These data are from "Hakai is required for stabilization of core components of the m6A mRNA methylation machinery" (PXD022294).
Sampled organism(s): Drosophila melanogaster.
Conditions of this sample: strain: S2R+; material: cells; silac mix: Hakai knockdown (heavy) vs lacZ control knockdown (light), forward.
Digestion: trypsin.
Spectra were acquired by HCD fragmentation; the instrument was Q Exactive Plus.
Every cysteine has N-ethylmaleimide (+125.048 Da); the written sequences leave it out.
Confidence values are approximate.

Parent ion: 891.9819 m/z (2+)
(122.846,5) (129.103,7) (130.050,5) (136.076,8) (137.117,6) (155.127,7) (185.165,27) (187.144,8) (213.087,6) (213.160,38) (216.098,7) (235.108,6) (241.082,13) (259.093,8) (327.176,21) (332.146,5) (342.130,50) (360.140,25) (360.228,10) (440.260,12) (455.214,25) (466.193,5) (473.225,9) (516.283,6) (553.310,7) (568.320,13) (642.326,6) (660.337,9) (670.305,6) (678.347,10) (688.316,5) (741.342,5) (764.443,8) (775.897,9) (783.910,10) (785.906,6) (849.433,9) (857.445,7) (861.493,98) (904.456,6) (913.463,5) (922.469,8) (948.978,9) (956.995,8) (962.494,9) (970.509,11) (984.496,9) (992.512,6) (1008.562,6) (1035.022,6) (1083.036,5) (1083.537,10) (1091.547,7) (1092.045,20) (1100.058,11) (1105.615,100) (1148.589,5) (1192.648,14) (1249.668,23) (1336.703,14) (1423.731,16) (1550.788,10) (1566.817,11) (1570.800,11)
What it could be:
1. VIFSSGSPFPPVQIGDK(+8) (0.99)
Modified residues: a heavy SILAC label on K17
Formula: C77[13C]6H127N17[15N]2O24
Calculated mass: 1781.9443 Da
Bonds covered: 13 of 16
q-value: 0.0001
Residues whose order the peaks leave open: V1-I2, P11-V12, G15-D16
Annotated peaks: y1+ 155.127, y3+ 327.176, y4+ 440.260, y5+ 568.320, y7+ 764.443, y8+ 861.493, y9+ 1008.562, y10+ 1105.615, y10++ 553.310, y11+ 1192.648, y12+ 1249.668, y13+ 1336.703, y14+ 1423.731, y15+ 1570.800, y15++ 785.906, b2+ 213.160, b3+ 360.228, b7+ 678.347, b9+ 922.469, y1-H2O+ 137.117, b5-H2O+ 516.283, b7-H2O+ 660.337, b9-H2O+ 904.456, a2+ 185.165, internal FS 235.108